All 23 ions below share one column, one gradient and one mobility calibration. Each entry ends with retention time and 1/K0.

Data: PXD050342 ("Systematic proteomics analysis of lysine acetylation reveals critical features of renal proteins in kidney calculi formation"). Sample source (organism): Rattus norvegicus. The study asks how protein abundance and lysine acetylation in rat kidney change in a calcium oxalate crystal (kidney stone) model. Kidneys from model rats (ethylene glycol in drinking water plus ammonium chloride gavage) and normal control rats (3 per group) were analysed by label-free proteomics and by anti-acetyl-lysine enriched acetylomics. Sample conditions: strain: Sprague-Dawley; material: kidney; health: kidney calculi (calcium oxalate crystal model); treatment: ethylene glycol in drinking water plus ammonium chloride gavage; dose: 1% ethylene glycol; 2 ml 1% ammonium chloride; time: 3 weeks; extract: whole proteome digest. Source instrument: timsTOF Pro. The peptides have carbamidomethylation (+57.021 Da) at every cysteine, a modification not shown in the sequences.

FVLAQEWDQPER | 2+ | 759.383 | 55.6 min | 1.015
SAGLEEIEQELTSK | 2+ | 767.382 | 68.3 min | 1.040
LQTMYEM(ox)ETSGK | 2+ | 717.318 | 19.9 min | 0.995
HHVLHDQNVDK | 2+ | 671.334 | 6.4 min | 0.984
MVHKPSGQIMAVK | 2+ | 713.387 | 13.9 min | 1.030
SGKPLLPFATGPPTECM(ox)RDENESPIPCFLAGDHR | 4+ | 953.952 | 70.7 min | 1.144
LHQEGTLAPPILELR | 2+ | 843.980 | 62.0 min | 1.130
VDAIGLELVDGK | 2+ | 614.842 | 59.3 min | 0.954
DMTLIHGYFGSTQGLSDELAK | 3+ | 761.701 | 72.5 min | 0.951
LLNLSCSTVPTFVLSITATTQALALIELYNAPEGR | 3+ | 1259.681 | 89.9 min | 1.245
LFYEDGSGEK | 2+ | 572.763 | 23.9 min | 0.908
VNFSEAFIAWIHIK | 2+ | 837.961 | 80.6 min | 1.196
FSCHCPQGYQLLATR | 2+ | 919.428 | 38.0 min | 1.145
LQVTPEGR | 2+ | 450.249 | 14.8 min | 0.808
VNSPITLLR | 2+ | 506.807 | 53.2 min | 0.876
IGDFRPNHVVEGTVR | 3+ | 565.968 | 27.4 min | 0.872
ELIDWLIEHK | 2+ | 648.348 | 74.6 min | 0.977
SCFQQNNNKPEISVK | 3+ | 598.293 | 19.4 min | 0.876
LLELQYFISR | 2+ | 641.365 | 78.4 min | 0.969
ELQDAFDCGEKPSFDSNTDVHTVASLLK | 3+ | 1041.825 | 68.4 min | 1.127
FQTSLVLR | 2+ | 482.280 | 44.3 min | 0.862
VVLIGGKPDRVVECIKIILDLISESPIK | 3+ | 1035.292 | 85.9 min | 1.109
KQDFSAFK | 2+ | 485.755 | 16.9 min | 0.842